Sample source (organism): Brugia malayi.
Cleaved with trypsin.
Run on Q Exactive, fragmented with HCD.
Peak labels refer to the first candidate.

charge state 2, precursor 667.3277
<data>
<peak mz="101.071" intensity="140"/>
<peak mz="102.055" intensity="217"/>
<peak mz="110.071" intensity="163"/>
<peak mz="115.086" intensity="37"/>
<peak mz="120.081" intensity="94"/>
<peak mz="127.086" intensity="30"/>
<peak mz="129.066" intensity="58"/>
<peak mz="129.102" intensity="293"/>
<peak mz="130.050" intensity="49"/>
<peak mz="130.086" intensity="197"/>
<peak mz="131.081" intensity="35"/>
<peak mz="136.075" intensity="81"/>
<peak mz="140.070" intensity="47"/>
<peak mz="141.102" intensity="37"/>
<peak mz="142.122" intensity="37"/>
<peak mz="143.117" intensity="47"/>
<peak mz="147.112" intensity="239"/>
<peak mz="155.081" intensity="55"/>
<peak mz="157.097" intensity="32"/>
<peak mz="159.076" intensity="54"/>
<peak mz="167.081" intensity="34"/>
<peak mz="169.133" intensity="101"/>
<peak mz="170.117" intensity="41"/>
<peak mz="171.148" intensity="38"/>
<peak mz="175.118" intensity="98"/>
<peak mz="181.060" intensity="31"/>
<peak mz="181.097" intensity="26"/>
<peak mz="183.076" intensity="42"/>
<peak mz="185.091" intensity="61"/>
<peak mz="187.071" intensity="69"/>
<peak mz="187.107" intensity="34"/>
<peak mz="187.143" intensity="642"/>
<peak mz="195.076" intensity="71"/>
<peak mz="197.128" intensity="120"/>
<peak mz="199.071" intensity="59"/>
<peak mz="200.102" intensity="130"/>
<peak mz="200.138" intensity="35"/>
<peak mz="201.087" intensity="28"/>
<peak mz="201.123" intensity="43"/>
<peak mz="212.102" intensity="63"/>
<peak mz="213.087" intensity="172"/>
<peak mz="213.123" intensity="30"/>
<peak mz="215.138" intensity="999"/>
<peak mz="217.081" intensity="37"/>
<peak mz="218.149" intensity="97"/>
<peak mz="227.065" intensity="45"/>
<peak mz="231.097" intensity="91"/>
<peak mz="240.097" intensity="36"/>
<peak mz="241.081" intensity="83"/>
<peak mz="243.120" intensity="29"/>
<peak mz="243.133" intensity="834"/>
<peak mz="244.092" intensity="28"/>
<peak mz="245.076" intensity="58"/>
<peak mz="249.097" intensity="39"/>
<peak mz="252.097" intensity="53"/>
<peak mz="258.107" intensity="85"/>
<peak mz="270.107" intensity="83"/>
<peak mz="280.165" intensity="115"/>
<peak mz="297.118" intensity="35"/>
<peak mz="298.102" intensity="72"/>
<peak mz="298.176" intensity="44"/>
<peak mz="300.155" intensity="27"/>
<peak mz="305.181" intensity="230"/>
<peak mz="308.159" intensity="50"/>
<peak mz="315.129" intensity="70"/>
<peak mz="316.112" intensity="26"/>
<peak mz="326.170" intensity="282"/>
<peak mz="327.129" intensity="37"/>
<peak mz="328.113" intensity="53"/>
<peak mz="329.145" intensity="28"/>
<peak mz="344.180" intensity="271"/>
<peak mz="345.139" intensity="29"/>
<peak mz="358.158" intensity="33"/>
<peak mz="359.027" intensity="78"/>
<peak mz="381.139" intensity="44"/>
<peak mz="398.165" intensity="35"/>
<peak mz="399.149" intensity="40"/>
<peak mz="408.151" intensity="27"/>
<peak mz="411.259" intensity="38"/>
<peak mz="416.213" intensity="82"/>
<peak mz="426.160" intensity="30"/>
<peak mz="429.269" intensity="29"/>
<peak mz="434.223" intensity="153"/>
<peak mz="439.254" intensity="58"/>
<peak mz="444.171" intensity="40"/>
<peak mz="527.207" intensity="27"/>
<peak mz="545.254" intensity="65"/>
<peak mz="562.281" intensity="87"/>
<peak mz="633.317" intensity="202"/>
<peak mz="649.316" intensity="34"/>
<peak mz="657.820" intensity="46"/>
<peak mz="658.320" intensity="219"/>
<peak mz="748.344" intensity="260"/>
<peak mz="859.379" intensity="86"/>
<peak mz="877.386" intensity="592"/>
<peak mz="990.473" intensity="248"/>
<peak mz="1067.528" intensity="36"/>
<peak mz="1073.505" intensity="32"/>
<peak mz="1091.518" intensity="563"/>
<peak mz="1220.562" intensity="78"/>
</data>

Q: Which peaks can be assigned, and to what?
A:
mz,ion
147.112,y1
218.149,y2
305.181,y3
434.223,y4
562.281,y5
633.317,y6
748.344,y7
877.386,y8
990.473,y9
1091.518,y10
1220.562,y11
243.133,b2
344.180,b3
129.102,y1-H2O
130.086,y1-NH3
200.138,y2-H2O
201.123,y2-NH3
416.213,y4-H2O
545.254,y5-NH3
308.159,y6-H2O²⁺
859.379,y8-H2O
1073.505,y10-H2O
326.170,b3-H2O
439.254,b4-H2O
215.138,a2
658.320,precursor-H2O²⁺
131.081,int SA-CO
159.076,int SA
187.071,int DA
199.071,int ES-H2O
200.102,int AQ
213.087,int ET-H2O
217.081,int ES
227.065,int ED-H2O
231.097,int ET
240.097,int QE-H2O
245.076,int ED
258.107,int QE
298.102,int EDA-H2O
315.129,int DAQ
316.112,int EDA
327.129,int QES-H2O
329.145,int AQE
345.139,int QES
358.158,int IED
444.171,int EDAQ
101.071,imm Q
102.055,imm E

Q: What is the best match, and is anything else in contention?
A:
#1 IETIEDAQESAK	firm, 99%

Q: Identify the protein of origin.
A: Ribokinase (Bm18203, A0A5S6PFE9), residues 196 to 207.

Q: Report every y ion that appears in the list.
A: y1, y2, y3, y4, y5, y6, y7, y8, y9, y10 and y11.

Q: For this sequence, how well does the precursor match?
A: Using the theoretical m/z of 667.3277, one obtains an error of 0.0 ppm.

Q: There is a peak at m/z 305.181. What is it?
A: Peak m/z 305.181 -> y3: the last 3 residues (SAK), charge 1+.